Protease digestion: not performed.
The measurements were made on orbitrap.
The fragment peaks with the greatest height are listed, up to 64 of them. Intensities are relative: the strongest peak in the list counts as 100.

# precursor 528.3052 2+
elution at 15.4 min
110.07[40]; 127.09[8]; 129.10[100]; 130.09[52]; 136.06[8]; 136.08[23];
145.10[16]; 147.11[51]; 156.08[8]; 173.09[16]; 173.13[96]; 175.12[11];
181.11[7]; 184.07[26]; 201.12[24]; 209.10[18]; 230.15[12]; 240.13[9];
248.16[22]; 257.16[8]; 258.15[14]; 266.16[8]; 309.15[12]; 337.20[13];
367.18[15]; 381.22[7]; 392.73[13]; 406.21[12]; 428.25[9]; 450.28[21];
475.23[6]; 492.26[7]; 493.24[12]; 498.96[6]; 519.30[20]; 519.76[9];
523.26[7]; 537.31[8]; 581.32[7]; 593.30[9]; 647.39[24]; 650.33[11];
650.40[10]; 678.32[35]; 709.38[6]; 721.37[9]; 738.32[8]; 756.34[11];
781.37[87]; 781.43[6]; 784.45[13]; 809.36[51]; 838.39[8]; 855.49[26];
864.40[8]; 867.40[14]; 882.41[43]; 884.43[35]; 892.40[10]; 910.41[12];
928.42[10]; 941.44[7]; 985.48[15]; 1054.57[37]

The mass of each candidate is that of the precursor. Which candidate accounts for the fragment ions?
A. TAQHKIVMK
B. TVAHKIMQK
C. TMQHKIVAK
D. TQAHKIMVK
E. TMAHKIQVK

TVAHKIMQK (B). Matched b and y ions per candidate: 2 for A, 11 for B, 1 for C, 1 for D and 1 for E.

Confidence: 0.99
Labelled peaks: y(1) (147.11), y(3) (406.21), y(4) (519.30), y(5) (647.39), y(6) (784.45), y(6)++ (392.73), y(7) (855.49), y(7)++ (428.25), b(2) (201.12), b(5) (537.31), b(6) (650.40), y(1)-H2O (129.10), y(1)-NH3 (130.09), y(2)-H2O (257.16), y(2)-NH3 (258.15), a(2) (173.13), internal-AHK (337.20), internal-AHKI (450.28), imm. H (110.07)
Likely co-fragmented peptide: ATYREGMTK (2+, m/z 528.76): b(2) (173.09), y(2) (248.16), b(4) (492.26), b(6) (678.32), y(6) (721.37), b(7) (809.36), y(7) (884.43), b(8) (910.41), y(8) (985.48)